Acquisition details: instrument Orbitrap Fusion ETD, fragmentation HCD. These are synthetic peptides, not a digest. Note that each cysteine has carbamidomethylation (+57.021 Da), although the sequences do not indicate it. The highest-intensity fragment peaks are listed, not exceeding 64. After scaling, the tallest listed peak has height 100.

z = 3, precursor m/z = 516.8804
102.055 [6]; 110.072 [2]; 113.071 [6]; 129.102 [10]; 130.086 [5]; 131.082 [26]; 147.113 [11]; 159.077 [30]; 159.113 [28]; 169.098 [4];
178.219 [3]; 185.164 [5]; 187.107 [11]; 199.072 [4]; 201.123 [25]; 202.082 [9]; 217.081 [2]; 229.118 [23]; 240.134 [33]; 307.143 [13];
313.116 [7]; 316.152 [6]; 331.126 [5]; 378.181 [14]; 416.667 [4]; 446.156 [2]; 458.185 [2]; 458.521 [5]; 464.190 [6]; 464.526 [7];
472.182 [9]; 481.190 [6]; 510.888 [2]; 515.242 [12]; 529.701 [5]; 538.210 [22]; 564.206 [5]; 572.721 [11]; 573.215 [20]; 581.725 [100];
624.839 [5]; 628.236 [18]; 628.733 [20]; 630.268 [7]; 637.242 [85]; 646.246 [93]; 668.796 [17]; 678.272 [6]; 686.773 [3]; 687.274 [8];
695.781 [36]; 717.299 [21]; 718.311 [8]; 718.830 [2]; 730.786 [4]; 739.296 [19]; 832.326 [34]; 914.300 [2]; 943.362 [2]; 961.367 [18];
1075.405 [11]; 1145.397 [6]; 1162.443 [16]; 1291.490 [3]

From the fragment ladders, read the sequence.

Precursor m/z 516.8804, charge 3+, neutral mass 1547.619 Da.

y series, read from the C-terminus, beginning at water plus a proton (19.018):
y1 147.113: +128.095 = K
y2 307.143: +160.030 = C(+57.02)
y3 378.181: +71.038 = A
y4 515.242: +137.061 = H
y5 630.268: +115.026 = D
y? 961.367: +331.099 = a stretch of undetermined residues
y? 1075.405: +114.038 = N
y? 1162.443: +87.038 = S
y? 1291.490: +129.047 = E
From the end of the y ladder to the whole peptide (MH+): 257.14 = a mass that would fit E + K, or R + T

b ladder as read from the N-terminus, with a proton (1.007) as the base:
b2 159.077: +158.070 = a mass that would fit A + S, or G + T
b? 717.299: +558.222 = a stretch of undetermined residues
b? 832.326: +115.027 = D

Between the cleavages of b 159.077 and y 1291.490, by the precursor mass: 99.07 = V
Between the cleavages of b 717.299 and y 961.367, by the precursor mass: 129.03 = E
Between the cleavages of b 832.326 and y 630.268, by the precursor mass: 87.04 = S

Combined: (158.070 Da)VESNEDSDHACK. These steps give only the mass of each gap.

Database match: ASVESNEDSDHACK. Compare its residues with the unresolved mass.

The gap of 158.070 is AS, calculated 158.069.
Peptide mass: 1547.616 Da (calculated).

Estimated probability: 99%
Assigned peaks:
  147.11 y1
  307.14 y2
  378.18 y3
  515.24 y4
  630.27 y5
  416.67 y7++
  961.37 y8
  481.19 y8++
  1075.41 y9
  538.21 y9++
  1162.44 y10
  581.73 y10++
  1291.49 y11
  646.25 y11++
  695.78 y12++
  464.19 y12+++
  739.30 y13++
  159.08 b2
  717.30 b7
  832.33 b8
  129.10 y1-H2O
  130.09 y1-NH3
  943.36 y8-H2O
  472.18 y8-H2O++
  529.70 y9-NH3++
  572.72 y10-H2O++
  573.22 y10-NH3++
  637.24 y11-H2O++
  686.77 y12-H2O++
  687.27 y12-NH3++
  730.79 y13-NH3++
  240.13 b3-H2O
  131.08 a2
  159.11 int. SV-CO
  169.10 int. SV-H2O
  187.11 int. SV
  199.07 int. ES-H2O
  201.12 int. VE-CO
  202.08 int. SN
  217.08 int. ES
  229.12 int. VE
  313.12 int. ESN-H2O
  316.15 int. SVE
  331.13 int. ESN
  446.16 int. SNED
  102.06 immonium E
  110.07 immonium H
  464.53 y12+++ isotope
  718.31 b7 isotope